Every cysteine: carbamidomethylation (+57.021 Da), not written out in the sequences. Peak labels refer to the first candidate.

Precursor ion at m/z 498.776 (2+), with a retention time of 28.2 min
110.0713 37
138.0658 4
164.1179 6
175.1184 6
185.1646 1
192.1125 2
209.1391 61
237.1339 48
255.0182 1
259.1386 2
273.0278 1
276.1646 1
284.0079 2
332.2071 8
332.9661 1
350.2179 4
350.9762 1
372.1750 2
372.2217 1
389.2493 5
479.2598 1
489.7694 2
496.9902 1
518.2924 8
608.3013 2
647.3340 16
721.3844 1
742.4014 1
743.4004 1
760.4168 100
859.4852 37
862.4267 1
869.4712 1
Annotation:
175.1184	y1 +R
276.1646	y2 +T
389.2493	y3 +L
518.2924	y4 +E
647.3340	y5 +E
760.4168	y6 +I
859.4852	y7 +V
237.1339	b2 +HV
350.2179	b3 +I
479.2598	b4 +E
608.3013	b5 +E
721.3844	b6 +L
259.1386	y2-NH3
372.2217	y3-NH3
742.4014	y6-H2O
332.2071	b3-H2O
209.1391	a2
489.7694	p-H2O^2
372.1750	int(IEE)
110.0713	Imm-H
Assignment: HVIEELTR
Confidence: 0.99
Mods: none
Calculated mass: 995.5400 Da
Explained intensity: 94%
Source protein: Axonemal dynein light chain domain-containing protein 1 (AXDND1, Q5T1B0)
Organism: Homo sapiens
Order taken from the database: none

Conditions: Sample from Homo sapiens. The digestion used trypsin. Frag. method: HCD.